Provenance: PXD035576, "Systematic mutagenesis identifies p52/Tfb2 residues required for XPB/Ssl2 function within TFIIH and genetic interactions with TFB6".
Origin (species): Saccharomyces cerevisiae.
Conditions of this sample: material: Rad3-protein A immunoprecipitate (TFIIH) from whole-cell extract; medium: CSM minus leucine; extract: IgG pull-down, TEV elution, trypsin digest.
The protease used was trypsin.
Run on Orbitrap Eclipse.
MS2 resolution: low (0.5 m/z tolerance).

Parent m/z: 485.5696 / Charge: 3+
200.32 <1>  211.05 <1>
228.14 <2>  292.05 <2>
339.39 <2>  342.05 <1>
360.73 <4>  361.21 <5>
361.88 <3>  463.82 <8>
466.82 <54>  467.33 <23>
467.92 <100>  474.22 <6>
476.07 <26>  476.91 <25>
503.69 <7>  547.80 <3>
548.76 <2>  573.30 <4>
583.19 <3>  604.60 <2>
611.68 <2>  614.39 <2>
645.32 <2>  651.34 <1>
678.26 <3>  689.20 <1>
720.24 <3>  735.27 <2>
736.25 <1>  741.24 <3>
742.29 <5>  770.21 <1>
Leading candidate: GKDDYGVM(ox)VLADR (fairly high, 90%)
PTMs: oxidation on M8
Mass error: -0.1 ppm
Matched intensity: 28%
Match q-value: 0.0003
Source protein: General transcription and DNA repair factor IIH helicase subunit XPD/RAD3 (RAD3, P06839)
Location: 672-684
Species: Saccharomyces cerevisiae
Neutral mass: 1453.687 Da
Ion assignments: 361.21 y3 | 474.22 y4 | 573.30 y5 | 720.24 y6 | 360.73 y6++ | 466.82 y12+++ | 735.27 b7 | 547.80 b10++ | 583.19 b11++ | 736.25 b7 isotope